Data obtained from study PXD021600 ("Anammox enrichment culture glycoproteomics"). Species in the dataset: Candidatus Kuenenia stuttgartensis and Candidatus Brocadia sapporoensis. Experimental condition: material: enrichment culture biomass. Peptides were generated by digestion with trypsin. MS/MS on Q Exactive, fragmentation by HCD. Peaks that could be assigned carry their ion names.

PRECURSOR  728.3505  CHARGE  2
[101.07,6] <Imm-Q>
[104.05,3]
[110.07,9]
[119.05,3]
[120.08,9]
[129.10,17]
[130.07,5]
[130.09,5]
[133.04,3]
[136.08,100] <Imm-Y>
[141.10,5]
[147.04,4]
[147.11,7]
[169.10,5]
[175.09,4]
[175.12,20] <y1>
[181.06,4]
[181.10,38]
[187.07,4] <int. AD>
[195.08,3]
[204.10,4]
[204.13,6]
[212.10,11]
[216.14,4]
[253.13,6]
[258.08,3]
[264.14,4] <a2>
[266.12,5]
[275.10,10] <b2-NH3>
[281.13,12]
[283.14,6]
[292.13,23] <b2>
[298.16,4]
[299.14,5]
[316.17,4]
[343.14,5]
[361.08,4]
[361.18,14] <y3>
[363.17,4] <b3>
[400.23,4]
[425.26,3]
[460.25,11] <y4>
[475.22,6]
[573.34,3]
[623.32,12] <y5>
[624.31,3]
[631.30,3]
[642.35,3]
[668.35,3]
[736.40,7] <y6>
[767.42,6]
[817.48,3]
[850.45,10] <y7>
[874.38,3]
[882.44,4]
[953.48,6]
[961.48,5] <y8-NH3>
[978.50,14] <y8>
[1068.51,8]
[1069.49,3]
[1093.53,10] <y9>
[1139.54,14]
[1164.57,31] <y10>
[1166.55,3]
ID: YQADQNLYVGER [almost certain, 99%]
Modifications: none | Formula: C63H94N18O22 | Calculated monoisotopic mass: 1454.6790 Da | Explained intensity: 50% | Bonds covered: 9 of 11 | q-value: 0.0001 | Protein match: Putative NAD(P) oxidoreductase, FAD-containing subunit (KsCSTR_46790, Q1PW50) | Residues: 592-603 | Precursor neutral mass: 1454.686 Da | Residues the ladder does not order: Y1-Q2, G10-E11